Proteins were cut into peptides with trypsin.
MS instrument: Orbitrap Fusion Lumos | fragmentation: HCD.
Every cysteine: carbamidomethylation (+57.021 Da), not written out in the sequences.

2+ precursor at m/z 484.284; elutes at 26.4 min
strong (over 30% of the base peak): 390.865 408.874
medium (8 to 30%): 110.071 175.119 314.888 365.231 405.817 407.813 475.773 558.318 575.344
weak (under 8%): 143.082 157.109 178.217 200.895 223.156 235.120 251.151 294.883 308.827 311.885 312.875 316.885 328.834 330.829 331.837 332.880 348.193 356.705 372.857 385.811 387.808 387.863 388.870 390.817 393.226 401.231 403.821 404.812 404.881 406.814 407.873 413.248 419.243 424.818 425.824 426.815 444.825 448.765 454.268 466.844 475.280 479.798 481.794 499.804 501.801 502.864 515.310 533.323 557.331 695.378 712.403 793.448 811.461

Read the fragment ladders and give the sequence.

Since the precursor at m/z 484.284 has charge 2+, its neutral mass is 966.553 Da.

y fragments, read from the C-terminus, starting with one water and one proton (19.018):
y1 175.119: +156.101 = R
y? 575.344: +400.225 = residues left unassigned
y? 712.403: +137.059 = H
How far from the last y ion to MH+? 255.16 = a gap that could be R + V

Starting from a proton (1.007), the b series reads from the N-terminus:
b2 143.082: +142.075 = a gap consistent with A + A
b4 393.226: +250.144 = a gap that could be H + L/I
b? 793.448: +400.222 = residues left unassigned
Mass difference, last b ion to MH+ minus H2O: 156.10 = R

Between the cleavages of b 143.082 and y 712.403, by the precursor mass: 113.08 = L/I

That gives <142.075>LH<400.222>R; these steps do not settle the rest. Leu and Ile weigh the same, so both are written L.

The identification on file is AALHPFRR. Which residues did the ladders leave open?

AA accounts for the 142.075 gap (calc. 142.074).
PFR accounts for the 400.222 gap (calc. 400.222).
Total: 966.551 Da calculated, 966.553 Da from the precursor.

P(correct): 0.99
Peak assignments:
* 575.344 = y4
* 110.071 = imm(H)
* 175.119 = y1
* 558.318 = y4-NH3
* 475.773 = prec-NH3²⁺
* 365.231 = a4
* 356.705 = y5²⁺
* 393.226 = b4
* 348.193 = y5-NH3²⁺
* 793.448 = b7
* 695.378 = y5-NH3
* 413.248 = y6²⁺
* 419.243 = internal ALHP
* 712.403 = y5
* 401.231 = internal PFR
* 448.765 = y7²⁺
* 557.331 = y4-H2O
* 475.280 = prec-H2O²⁺
* 143.082 = b2
* 157.109 = y1-H2O